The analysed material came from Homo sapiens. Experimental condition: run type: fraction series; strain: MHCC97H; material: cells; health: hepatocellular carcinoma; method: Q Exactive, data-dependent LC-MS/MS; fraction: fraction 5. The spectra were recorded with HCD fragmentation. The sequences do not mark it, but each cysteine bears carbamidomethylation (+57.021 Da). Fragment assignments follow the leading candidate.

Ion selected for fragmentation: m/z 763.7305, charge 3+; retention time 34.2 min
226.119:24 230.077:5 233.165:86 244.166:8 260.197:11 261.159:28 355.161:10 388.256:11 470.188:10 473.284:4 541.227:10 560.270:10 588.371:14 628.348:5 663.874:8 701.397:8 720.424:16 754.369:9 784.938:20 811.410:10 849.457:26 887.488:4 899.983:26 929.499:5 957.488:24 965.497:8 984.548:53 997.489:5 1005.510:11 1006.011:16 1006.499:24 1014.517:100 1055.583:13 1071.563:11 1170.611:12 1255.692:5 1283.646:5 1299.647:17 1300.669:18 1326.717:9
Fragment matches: int ND at 230.077; a2 at 233.165; y5^2+ at 244.166; y2 at 260.197; b2 at 261.159; y4 at 388.256; y6 at 588.371; y12^2+ at 628.348; y13^2+ at 663.874; y14^2+ at 720.424; y15^2+ at 784.938; y16^2+ at 849.457; y17^2+ at 899.983; y9 at 929.499; y18^2+ at 957.488; y19-H2O^2+ at 1005.510; y19-H2O^2+ isotope at 1006.011; b19-NH3^2+ at 1006.499; y19^2+ at 1014.517; y12 at 1255.692
First choice: FLNDTEELAVARPEDTVGALK as its M+1 isotope
ID confidence: strong
Calculated mass: 2287.1696 Da
Share of listed intensity explained: 64%
Bond coverage: 13 of 20
Source protein: Transmembrane and ubiquitin-like domain-containing protein 2 (TMUB2, Q71RG4)
Organism: Homo sapiens
Precursor neutral mass: 2288.170 Da (M+1 peak)
Order taken from the database: F1-L2, V10-R12, P13-D15, G18-A19, L20-K21